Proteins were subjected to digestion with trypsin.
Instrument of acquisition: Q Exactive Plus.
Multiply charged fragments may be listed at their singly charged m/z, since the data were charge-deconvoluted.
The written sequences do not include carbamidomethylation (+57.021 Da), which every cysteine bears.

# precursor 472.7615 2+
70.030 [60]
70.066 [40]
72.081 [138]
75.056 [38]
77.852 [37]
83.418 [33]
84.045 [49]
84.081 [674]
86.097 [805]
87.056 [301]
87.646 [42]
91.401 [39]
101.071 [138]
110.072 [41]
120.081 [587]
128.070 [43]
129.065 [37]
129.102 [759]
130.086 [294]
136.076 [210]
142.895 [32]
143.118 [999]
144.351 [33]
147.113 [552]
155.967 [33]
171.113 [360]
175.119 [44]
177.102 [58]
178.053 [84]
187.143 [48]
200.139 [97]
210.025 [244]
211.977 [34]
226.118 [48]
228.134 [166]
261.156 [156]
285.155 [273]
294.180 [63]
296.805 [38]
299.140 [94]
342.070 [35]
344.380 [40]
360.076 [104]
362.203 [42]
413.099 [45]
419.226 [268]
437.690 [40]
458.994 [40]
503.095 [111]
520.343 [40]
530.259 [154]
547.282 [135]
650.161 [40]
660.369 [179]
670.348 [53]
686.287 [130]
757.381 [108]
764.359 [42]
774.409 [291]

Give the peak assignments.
{"84.05": "imm(Q-NH3)", "84.08": "imm(K-NH3)", "86.10": "imm(L/I)", "87.06": "imm(N)", "101.07": "imm(Q)", "129.10": "y1-H2O+", "130.09": "y1-NH3+", "143.12": "a2+", "147.11": "y1+", "171.11": "b2+", "200.14": "internal LN-CO", "228.13": "internal LN", "261.16": "y2+", "285.16": "b3+", "362.20": "y3+", "419.23": "y4+", "530.26": "y5-NH3+", "547.28": "y5+", "660.37": "y6+", "757.38": "y7-NH3+", "774.41": "y7+"}

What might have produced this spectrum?
GLNLQGTNK (prob. 99%)

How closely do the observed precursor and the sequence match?
The theoretical value, m/z 472.7616, yields a relative error of -0.3 ppm.

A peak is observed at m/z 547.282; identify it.
That peak, m/z 547.282, is y5+: the last 5 residues (QGTNK), charge 1+.

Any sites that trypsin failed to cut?
None were missed.

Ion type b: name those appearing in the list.
b2 and b3.